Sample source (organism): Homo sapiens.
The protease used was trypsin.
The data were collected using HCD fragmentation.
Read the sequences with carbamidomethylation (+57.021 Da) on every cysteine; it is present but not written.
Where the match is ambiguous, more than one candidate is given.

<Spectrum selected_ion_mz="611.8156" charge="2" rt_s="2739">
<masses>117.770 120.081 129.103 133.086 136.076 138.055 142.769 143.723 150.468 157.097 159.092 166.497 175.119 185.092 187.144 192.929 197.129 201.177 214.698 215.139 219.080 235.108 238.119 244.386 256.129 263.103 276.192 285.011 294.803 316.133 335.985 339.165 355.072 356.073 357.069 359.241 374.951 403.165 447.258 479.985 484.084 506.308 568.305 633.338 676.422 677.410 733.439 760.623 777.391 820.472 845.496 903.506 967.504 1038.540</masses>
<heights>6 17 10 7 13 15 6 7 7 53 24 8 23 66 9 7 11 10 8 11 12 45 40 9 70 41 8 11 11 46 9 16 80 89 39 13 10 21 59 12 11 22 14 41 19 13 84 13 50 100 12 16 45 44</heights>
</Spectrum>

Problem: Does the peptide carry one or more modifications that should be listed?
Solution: Yes, oxidation on M4.

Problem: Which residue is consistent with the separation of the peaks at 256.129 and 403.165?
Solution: The observed gap, 147.036, agrees with the residue mass of methionine (M) with oxidation, 147.035.

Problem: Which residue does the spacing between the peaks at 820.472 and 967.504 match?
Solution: The separation is 147.032, consistent with methionine (M) with oxidation at residue mass 147.035.

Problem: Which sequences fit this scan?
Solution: SPAM[Oxidation]SGGIFAIR (prob. 99%)

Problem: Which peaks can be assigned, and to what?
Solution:
120.081 Imm-F
157.097 a2
175.119 y1
185.092 b2
219.080 AM[Oxidation] internal
238.119 b3-18
256.129 b3
316.133 PAM[Oxidation] internal
339.165 b4-64
359.241 y3
403.165 b4
506.308 y4
568.305 y11(2+)
676.422 y6
733.439 y7
820.472 y8
903.506 y9-64
967.504 y9
1038.540 y10

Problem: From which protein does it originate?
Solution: Inactive polypeptide N-acetylgalactosaminyltransferase-like protein 5 (GALNTL5, Q7Z4T8), residues 304 to 315.

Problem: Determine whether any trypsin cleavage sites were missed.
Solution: None present.

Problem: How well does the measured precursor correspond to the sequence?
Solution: m/z calculated: 611.8161. Resulting error: -0.8 ppm.